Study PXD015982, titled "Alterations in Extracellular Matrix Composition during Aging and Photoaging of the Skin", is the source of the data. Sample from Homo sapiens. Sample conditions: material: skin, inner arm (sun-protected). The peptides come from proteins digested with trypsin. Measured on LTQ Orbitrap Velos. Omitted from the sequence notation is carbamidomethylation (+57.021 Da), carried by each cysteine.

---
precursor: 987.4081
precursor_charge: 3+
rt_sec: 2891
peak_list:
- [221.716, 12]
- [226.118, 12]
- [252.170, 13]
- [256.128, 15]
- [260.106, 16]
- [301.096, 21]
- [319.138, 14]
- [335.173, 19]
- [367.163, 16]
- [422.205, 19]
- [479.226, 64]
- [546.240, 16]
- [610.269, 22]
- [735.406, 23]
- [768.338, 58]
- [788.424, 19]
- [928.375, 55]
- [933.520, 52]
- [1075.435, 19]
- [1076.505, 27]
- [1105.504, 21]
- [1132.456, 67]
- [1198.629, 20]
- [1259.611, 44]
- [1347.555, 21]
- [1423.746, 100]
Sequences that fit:
1) VCSANGFMTQTTNNSSQGFCGTMGSGMK (0.90)
Modifications: only the fixed ones; Elemental formula: C117H186N36O44S5; Precursor error: -0.1 ppm; Backbone bonds with an ion: 10 of 27; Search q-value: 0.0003; From protein: Desmocollin-3 (DSC3, Q14574); Location: 745-772; Measured neutral mass: 2959.202 Da; Order not fixed by the main ion series: V1-C2, S3-S15, S16-Q17, G21-T22, G26-K28
Matched peaks: b2 = 260.106; a3 = 319.138; y3 = 335.173; y4 = 422.205; y5 = 479.226; y6 = 610.269; y8 = 768.338; y9 = 928.375; y10 = 1075.435; y11 = 1132.456; y13 = 1347.555